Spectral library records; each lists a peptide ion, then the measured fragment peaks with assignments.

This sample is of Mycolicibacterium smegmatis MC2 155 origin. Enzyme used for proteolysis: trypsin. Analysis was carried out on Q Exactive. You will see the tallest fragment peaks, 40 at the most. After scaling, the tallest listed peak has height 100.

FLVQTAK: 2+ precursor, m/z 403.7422
58.066	4	?
70.066	8	?
72.081	19	Imm-V
74.061	3	Imm-T
84.045	3	Imm-Q-NH3
84.081	8	Imm-K-NH3
85.011	4	?
86.097	71	Imm-L/I
87.045	3	?
92.017	5	?
101.071	3	Imm-Q
102.092	4	?
116.071	3	?
120.081	100	Imm-F
123.117	4	?
126.037	8	?
129.102	11	y1-H2O
130.086	5	y1-NH3
136.076	18	?
143.094	3	?
147.112	11	y1
157.133	7	?
160.096	5	?
175.119	7	?
185.128	3	?
185.164	6	?
188.092	3	?
210.025	11	?
218.150	5	y2
223.108	3	?
228.134	6	internal VQ
233.164	25	a2
261.160	6	b2
262.139	3	?
319.197	11	y3
375.223	3	?
430.229	3	y4-NH3
447.254	4	y4
546.323	13	y5
659.407	4	y6
Assignment confidence: 0.99